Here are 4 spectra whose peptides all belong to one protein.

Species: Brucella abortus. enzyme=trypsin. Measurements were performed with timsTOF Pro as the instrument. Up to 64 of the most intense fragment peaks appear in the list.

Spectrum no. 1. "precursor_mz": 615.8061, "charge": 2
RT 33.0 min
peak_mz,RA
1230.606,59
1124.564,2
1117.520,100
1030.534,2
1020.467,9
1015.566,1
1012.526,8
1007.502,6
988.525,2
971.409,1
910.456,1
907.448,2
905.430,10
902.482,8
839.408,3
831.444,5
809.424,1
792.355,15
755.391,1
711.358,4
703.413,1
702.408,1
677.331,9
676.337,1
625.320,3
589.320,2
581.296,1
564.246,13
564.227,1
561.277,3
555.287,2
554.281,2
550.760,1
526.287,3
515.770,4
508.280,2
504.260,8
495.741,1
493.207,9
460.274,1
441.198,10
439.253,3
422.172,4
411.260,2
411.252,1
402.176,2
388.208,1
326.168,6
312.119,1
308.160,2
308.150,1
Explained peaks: {"b3-H2O": 308.160, "b3": 326.168, "a4": 411.260, "y3": 422.172, "b4": 439.253, "PDID internal": 441.198, "y4": 493.207, "a5": 526.287, "y10-NH3^2+": 550.760, "b5": 554.281, "y5": 564.246, "PDIDIA internal": 625.320, "y6": 677.331, "y7": 792.355, "b8": 809.424, "y8": 905.430, "y9": 1020.467, "y10": 1117.520, "precursor": 1230.606}
Candidate sequences:
1. IPDIDIAAC(cam)DK | 99%

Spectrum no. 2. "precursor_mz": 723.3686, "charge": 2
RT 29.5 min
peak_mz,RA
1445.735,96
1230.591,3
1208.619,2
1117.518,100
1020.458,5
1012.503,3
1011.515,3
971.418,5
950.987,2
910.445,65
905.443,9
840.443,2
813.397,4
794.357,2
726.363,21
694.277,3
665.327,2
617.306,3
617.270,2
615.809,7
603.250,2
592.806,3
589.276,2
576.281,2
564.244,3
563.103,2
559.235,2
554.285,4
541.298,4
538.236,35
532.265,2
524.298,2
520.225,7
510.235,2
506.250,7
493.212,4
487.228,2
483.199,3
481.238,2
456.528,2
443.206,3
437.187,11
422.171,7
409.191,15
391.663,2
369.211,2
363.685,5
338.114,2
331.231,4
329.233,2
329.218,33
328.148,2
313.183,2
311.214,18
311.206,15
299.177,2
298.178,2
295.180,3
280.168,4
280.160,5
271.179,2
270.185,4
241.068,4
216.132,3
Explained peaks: {"b2": 216.132, "b3-H2O": 311.206, "b3": 329.218, "y3": 422.171, "y4": 493.212, "b5": 541.298, "PDIDI internal": 554.285, "y5": 564.244, "b11^2+": 592.806, "y11^2+": 615.809, "y8": 905.443, "y9": 1020.458, "y10": 1117.518, "y11": 1230.591, "precursor": 1445.735}
Candidate sequences:
1. SKIPDIDIAAC(cam)DK | 99%

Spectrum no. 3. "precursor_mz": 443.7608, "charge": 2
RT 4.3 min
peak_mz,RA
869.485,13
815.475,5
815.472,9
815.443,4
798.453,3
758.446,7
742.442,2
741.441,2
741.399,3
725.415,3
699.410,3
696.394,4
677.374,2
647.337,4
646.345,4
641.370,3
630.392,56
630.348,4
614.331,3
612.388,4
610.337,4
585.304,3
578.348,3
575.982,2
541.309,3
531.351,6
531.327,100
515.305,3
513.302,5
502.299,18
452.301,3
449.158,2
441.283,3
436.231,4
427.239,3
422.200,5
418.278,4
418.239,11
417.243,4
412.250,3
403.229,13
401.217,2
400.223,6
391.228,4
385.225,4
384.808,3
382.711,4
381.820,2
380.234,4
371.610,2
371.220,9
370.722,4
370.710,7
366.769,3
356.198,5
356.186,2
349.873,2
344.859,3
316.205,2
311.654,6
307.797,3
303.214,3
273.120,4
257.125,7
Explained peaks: {"b3": 257.125, "y2": 303.214, "b4": 356.198, "b7^2+": 370.710, "y6-H2O^2+": 370.722, "y6-NH3^2+": 371.220, "y3-H2O": 400.223, "y3-NH3": 401.217, "y3": 418.239, "y4": 531.327, "y5-H2O": 612.388, "y5": 630.392, "y6": 758.446, "y7-NH3": 798.453, "y7": 815.472}
Candidate sequences:
1. AGQVIDRK | 99%

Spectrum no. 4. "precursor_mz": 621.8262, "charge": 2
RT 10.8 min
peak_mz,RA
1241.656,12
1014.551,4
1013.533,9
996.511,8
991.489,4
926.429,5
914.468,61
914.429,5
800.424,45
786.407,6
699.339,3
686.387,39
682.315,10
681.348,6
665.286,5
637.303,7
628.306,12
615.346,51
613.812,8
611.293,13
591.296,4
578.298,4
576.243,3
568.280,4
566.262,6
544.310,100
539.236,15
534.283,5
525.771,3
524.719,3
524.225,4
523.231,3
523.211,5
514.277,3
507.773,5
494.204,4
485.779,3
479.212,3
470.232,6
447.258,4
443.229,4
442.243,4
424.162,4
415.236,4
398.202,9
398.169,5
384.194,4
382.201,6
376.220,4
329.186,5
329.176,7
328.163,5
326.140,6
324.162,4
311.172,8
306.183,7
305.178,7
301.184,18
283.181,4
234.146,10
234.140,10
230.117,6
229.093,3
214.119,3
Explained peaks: {"VN internal": 214.119, "NN internal": 229.093, "b3": 230.117, "y2": 234.146, "y3": 305.178, "b4-H2O": 311.172, "VNN internal": 328.163, "b4": 329.186, "y4": 376.220, "PAAAS internal": 398.202, "b5": 443.229, "y5": 447.258, "y12-NH3^2+": 534.283, "y6": 544.310, "y7": 615.346, "b7": 628.306, "b8-NH3": 682.315, "y8": 686.387, "b8": 699.339, "y9": 800.424, "y10": 914.468, "b12-H2O": 991.489, "y11-NH3": 996.511, "y11": 1013.533}
Candidate sequences:
1. ASAVNNAAPAAASK | 99%

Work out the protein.
Succinate dehydrogenase flavoprotein subunit (sdhA, Q57AZ4).

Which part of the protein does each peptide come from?
ASAVNNAAPAAASK (2-15), AGQVIDRK (433-440), SKIPDIDIAACDK (441-453), IPDIDIAACDK (443-453).

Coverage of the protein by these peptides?
35 of 613 residues (6%).